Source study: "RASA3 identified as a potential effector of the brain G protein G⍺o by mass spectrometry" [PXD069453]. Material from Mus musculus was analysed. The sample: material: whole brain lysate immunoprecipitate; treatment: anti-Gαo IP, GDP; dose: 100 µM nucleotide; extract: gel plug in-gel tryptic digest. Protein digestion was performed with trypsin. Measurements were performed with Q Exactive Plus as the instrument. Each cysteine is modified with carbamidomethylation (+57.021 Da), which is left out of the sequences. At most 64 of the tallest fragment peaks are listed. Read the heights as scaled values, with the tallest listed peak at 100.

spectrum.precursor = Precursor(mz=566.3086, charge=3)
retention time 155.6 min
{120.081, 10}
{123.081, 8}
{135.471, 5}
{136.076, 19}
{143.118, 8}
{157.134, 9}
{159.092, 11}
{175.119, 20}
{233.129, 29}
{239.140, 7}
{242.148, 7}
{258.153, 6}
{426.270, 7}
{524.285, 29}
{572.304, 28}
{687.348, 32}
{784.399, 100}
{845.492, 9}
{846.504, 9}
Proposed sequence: ALQLCTLLPYYSVR (strong)
Mods: only the fixed ones
Chemical formula: C78H125N19O21S
Calculated monoisotopic mass: 1695.9018 Da
Matched intensity: 63%
Cleavages seen: 5 of 13
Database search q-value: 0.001
Stretches of unproven order: A1-L4, C5-T6, P9-Y10, Y11-V13
Assigned peaks: Y immonium (136.076), a2 (157.134), y1 (175.119), internal-LQ (242.148), b4 (426.270), y4 (524.285), b6 (687.348), y6 (784.399)